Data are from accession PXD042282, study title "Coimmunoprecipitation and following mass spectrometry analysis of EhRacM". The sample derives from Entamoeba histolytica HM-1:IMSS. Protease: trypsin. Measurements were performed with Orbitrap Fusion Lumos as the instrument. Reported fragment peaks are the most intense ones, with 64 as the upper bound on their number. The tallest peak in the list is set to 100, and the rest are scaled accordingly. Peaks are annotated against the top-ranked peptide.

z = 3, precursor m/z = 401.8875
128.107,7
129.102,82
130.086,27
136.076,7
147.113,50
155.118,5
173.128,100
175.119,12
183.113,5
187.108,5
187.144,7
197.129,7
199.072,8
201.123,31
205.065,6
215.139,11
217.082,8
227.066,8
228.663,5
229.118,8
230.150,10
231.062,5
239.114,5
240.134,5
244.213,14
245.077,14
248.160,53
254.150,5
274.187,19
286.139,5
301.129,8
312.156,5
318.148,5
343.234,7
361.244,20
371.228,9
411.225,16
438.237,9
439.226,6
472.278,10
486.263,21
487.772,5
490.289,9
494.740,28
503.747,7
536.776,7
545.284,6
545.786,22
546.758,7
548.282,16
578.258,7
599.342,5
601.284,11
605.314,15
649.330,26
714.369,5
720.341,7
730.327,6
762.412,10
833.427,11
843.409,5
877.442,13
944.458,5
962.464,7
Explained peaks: 147.113 y1 +K; 248.160 y2 +T; 361.244 y3 +I; 490.289 y4 +E; 605.314 y5 +D; 720.341 y6 +D; 833.427 y7 +L; 962.464 y8 +E; 545.786 y9^2 +K; 371.228 b3 +IKE; 599.342 b5 +LD; 714.369 b6 +D; 843.409 b7 +E; 129.102 y1-H2O; 130.086 y1-NH3; 230.150 y2-H2O; 472.278 y4-H2O; 944.458 y8-H2O; 536.776 y9-H2O^2; 343.234 a3
Candidate sequences:
#1 IKELDDEITK - firm
Mods: none | Elemental formula: C52H90N12O20 | Theoretical neutral mass: 1202.6394 Da | Mass error: +1.0 ppm | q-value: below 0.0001 | Measured neutral mass: 1202.641 Da
Further peaks fit a co-eluting peptide: TVEDITHYTK [z=3] - 201.123 b2; 411.225 y3; 548.282 y4; 649.330 y5; 762.412 y6; 877.442 y7